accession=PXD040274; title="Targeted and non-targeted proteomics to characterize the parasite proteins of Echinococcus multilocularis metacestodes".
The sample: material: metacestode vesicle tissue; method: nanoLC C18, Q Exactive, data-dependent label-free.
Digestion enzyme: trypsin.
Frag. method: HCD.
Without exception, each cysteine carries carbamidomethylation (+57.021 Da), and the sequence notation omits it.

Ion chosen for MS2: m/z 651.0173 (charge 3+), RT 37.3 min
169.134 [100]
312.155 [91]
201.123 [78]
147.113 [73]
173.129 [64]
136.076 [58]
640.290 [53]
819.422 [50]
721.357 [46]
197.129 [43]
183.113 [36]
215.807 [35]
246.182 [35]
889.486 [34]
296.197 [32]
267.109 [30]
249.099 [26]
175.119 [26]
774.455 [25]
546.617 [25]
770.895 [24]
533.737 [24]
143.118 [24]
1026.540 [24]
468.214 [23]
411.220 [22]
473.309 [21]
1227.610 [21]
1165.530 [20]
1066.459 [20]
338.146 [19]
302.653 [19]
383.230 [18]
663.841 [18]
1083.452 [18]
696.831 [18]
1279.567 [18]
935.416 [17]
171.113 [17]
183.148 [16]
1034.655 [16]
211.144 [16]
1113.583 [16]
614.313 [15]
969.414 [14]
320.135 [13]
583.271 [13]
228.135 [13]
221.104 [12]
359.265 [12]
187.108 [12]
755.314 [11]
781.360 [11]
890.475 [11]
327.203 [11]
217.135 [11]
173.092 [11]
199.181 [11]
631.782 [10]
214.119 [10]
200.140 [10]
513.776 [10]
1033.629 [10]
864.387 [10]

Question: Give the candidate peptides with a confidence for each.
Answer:
* LSIPVDVNSHDAMVNLVK 99%

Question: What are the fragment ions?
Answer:
147.113,y(1)
173.129,a(2)
183.113,b(2)-H2O
201.123,b(2)
246.182,y(2)
296.197,b(3)-H2O
312.155,int PVD
327.203,int VNL
359.265,y(3)
473.309,y(4)
513.776,y(9)++
546.617,y(15)+++
614.313,y(11)++
663.841,y(12)++
721.357,y(13)++
770.895,y(14)++
774.455,y(7)
819.422,y(15)++
889.486,y(8)
1026.540,y(9)
1113.583,y(10)
1227.610,y(11)